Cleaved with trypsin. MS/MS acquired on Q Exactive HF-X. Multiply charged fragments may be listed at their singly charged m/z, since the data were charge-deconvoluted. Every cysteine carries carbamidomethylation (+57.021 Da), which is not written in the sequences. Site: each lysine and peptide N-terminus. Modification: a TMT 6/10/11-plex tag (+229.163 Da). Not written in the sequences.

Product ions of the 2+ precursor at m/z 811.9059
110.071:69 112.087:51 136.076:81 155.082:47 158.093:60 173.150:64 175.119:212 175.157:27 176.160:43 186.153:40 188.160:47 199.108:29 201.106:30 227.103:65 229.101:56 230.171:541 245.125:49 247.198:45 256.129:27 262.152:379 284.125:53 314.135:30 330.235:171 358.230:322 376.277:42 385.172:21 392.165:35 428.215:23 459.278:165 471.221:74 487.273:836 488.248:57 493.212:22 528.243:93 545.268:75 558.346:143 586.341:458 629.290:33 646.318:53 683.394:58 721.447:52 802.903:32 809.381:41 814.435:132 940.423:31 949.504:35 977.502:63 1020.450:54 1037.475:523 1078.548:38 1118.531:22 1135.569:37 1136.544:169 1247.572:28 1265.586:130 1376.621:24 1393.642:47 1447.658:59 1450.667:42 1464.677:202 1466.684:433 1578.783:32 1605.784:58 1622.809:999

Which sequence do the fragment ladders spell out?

The 2+ precursor ion, m/z 811.9059, has neutral mass 1621.797 Da.

y series, read from the C-terminus, beginning at water plus a proton (19.018):
y1 175.119: +156.101 = R
y2 262.152: +87.033 = S
y4 488.248: +226.096 = a mass that would fit E + P
y5 545.268: +57.020 = G
y6 646.318: +101.050 = T
y7 809.381: +163.063 = Y
y8 940.423: +131.042 = M
y9 1037.475: +97.052 = P
y10 1136.544: +99.069 = V
y11 1265.586: +129.042 = E
Spacing between the final y ion and MH+: 357.22 = Q with the terminal +229.16

With a proton (1.007) as the starting point, the b ladder from the N-terminus reads:
b1 358.230: +357.223 = Q with the terminal +229.16
b2 487.273: +129.043 = E
b3 586.341: +99.068 = V
b4 683.394: +97.053 = P
b5 814.435: +131.041 = M
b6 977.502: +163.067 = Y
b7 1078.548: +101.046 = T
b8 1135.569: +57.021 = G

Reading, N- to C-terminus: QEVPMYTG{226.096}SR (unresolved stretches are given as masses).

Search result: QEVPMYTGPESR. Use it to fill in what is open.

PE weighs 226.095, for the gap of 226.096.
Total: 1621.797 Da calculated, 1621.797 Da from the precursor.

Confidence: near certain
Peak labels:
175.12  y1
262.15  y2
488.25  y4
545.27  y5
646.32  y6
809.38  y7
940.42  y8
1037.48  y9
1136.54  y10
1265.59  y11
358.23  b1
487.27  b2
586.34  b3
683.39  b4
814.44  b5
977.50  b6
1078.55  b7
1135.57  b8
158.09  y1-NH3
245.13  y2-NH3
471.22  y4-NH3
528.24  y5-NH3
629.29  y6-NH3
1020.45  y9-NH3
1247.57  y11-H2O
330.24  a1
459.28  a2
558.35  a3
949.50  a6
802.90  p-H2O^2
1622.81  p
155.08  internal-GP
199.11  internal-PE-CO
201.11  internal-PM-CO
227.10  internal-PE
229.10  internal-PM
256.13  internal-TGP
284.13  internal-GPE
314.14  internal-PES
385.17  internal-TGPE
392.17  internal-PMY
493.21  internal-PMYT
112.09  imm R-NH3
136.08  imm Y
230.17  cleaved tag